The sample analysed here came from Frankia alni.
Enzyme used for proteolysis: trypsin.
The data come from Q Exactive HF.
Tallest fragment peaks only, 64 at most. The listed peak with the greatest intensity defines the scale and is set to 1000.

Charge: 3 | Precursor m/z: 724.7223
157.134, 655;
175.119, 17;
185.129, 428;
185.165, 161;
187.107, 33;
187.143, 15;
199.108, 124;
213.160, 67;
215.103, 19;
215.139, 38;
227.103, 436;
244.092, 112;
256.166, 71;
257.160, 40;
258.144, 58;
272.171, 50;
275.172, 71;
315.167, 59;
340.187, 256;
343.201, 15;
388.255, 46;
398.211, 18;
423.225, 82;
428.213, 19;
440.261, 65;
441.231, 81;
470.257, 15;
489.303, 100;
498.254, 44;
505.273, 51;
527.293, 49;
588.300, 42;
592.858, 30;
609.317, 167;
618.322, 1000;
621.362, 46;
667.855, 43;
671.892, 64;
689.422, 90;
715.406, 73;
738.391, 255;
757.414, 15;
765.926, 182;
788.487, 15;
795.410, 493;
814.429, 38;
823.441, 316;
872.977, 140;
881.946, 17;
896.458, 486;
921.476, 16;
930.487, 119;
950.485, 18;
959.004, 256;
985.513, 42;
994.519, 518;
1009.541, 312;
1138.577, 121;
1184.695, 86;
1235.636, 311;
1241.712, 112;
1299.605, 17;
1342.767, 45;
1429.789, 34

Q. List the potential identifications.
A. ALAGDVDTSTGPGNKVSITLQK
Confidence in the match: firm

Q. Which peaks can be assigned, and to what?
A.
- 157.134: a2
- 994.519: y20(2+)
- 185.129: b2
- 823.441: y16(2+)
- 959.004: y19(2+)
- 765.926: y15(2+)
- 872.977: y17(2+)
- 930.487: y18(2+)
- 244.092: AGD internal
- 1241.712: y12
- 489.303: y4
- 689.422: y6
- 1184.695: y11
- 715.406: y14(2+)
- 256.166: b3
- 275.172: y2
- 671.892: y13(2+)
- 258.144: y2-NH3
- 621.362: y12(2+)
- 388.255: y3
- 1342.767: y13
- 985.513: y20-H2O(2+)
- 257.160: y2-H2O
- 215.139: IT internal
- 814.429: y16-H2O(2+)
- 1429.789: y14
- 187.107: VS internal
- 592.858: y11(2+)
- 215.103: DV internal
- 428.213: b5
- 950.485: y19-NH3(2+)
- 921.476: y18-H2O(2+)
- 757.414: y15-NH3(2+)
- 788.487: y7
- 187.143: IT-CO internal
Probably co-isolated: IVPELTGPNSPAPR, 2+, precursor 724.40. Ions: y1 175.119, b2 213.160, y2 272.171, y4 440.261, y5 527.293, y7 738.391, y8 795.410, y9 896.458, y10 1009.541, y11 1138.577, y12 1235.636